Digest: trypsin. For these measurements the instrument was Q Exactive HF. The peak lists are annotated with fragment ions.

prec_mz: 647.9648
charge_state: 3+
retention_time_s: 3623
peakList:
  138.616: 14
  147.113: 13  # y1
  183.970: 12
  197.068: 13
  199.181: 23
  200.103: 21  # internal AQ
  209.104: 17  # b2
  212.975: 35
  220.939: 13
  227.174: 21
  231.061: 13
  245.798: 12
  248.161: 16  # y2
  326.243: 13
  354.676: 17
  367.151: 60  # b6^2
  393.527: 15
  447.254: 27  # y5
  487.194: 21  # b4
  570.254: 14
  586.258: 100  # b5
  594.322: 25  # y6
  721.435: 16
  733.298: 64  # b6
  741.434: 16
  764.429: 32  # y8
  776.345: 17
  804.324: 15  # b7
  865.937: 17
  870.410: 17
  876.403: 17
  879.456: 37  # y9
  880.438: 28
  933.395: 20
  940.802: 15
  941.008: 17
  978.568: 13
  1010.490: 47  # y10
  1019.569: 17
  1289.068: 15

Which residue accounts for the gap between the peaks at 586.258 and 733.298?
The step is 147.040; methionine (M) with oxidation has residue mass 147.035 and matches it.

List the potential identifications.
HADYVM[+15.9949]AQMDGLFAGATK
Probability correct: 0.99

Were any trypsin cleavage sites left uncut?
Zero.

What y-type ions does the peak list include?
y1, y2, y5, y6, y8, y9 and y10.

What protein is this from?
Phospholipase B-like 1 (PLBD1, Q9GL30), residues 158 to 175.